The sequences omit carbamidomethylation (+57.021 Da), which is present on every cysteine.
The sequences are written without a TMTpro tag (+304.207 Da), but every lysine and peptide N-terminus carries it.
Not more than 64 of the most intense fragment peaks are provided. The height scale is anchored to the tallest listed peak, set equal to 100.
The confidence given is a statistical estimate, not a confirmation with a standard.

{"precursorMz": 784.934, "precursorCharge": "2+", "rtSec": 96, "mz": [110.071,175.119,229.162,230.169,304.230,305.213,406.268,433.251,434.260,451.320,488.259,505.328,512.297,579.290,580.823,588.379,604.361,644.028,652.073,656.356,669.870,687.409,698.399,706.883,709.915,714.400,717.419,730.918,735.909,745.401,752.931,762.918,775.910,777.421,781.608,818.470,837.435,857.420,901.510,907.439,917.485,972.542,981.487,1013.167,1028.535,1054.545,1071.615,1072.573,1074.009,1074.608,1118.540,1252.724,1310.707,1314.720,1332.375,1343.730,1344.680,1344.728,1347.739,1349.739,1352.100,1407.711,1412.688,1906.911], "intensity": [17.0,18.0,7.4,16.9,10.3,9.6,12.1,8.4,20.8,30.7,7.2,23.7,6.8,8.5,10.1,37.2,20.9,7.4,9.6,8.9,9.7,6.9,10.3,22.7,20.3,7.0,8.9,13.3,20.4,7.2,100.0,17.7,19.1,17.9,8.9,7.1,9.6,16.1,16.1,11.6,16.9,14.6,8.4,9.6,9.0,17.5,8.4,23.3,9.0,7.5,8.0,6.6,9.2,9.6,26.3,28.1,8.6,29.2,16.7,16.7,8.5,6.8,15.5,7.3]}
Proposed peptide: EVAM[Oxidation]TEHK (confidence 99%)
Calculated mass: 1567.8525 Da | Intensity explained: 39% | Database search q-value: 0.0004 | From protein: Sodium/potassium-transporting ATPase subunit alpha-3 (ATP1A3, P13637) | Organism: Homo sapiens
Identified fragments:
- imm H, 110.071
- tag ion, 305.213
- a1, 406.268
- b1, 434.260
- y1, 451.320
- a2, 505.328
- y2, 588.379
- b3, 604.361
- y3, 717.419
- p-CH4SO²⁺, 752.931
- y4, 818.470
- y5-CH4SO, 901.510
- b6-CH4SO, 917.485
- y6-CH4SO, 972.542
- b6, 981.487
- b7-CH4SO, 1054.545
- y7-CH4SO, 1071.615
- b7, 1118.540

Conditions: The biological material was derived from Homo sapiens. Sample details: run type: fraction series; material: spinal cord tissue; extract: high-pH reversed-phase peptide fraction; fraction: 60. Proteins were cut into peptides with trypsin. Tandem mass spectra were obtained on Orbitrap Astral by means of HCD fragmentation.